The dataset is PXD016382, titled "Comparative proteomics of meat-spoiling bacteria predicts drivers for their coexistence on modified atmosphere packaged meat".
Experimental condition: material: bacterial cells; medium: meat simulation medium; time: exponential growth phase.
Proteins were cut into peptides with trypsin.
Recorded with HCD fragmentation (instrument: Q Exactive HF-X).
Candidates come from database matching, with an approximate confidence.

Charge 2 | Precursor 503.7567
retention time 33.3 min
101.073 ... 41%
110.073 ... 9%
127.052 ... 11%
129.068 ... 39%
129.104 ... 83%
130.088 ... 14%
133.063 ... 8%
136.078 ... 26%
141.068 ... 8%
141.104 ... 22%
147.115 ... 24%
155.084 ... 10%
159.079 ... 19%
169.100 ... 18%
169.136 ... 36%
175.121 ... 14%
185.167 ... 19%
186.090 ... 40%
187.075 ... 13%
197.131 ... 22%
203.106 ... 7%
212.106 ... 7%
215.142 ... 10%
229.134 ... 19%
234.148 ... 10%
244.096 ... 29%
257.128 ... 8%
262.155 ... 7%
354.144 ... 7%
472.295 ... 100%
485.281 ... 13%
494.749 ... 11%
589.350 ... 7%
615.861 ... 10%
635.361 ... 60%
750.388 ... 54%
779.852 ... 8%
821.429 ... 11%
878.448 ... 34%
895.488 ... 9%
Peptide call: GAGADYPLSR (99%)
Molecular formula: C43H67N13O15
Calculated monoisotopic mass: 1005.4880 Da
Backbone bonds with an ion: 7 of 9
Neutral mass: 1005.499 Da
Cleavage: one end was not made by the enzyme
Marked peaks:
101.073 ... 41% = a2
110.073 ... 9% = ?
127.052 ... 11% = ?
129.068 ... 39% = b2
129.104 ... 83% = ?
130.088 ... 14% = ?
133.063 ... 8% = ?
136.078 ... 26% = imm(Y)
141.068 ... 8% = ?
141.104 ... 22% = ?
147.115 ... 24% = ?
155.084 ... 10% = ?
159.079 ... 19% = internal AD-CO
169.100 ... 18% = ?
169.136 ... 36% = ?
175.121 ... 14% = y1
185.167 ... 19% = ?
186.090 ... 40% = b3
187.075 ... 13% = internal AD
197.131 ... 22% = ?
203.106 ... 7% = ?
212.106 ... 7% = ?
215.142 ... 10% = ?
229.134 ... 19% = a4
234.148 ... 10% = ?
244.096 ... 29% = internal GAD
257.128 ... 8% = b4
262.155 ... 7% = y2
354.144 ... 7% = b5-H2O
472.295 ... 100% = y4
485.281 ... 13% = ?
494.749 ... 11% = precursor-H2O++
589.350 ... 7% = ?
615.861 ... 10% = ?
635.361 ... 60% = y5
750.388 ... 54% = y6
779.852 ... 8% = ?
821.429 ... 11% = y7
878.448 ... 34% = y8
895.488 ... 9% = ?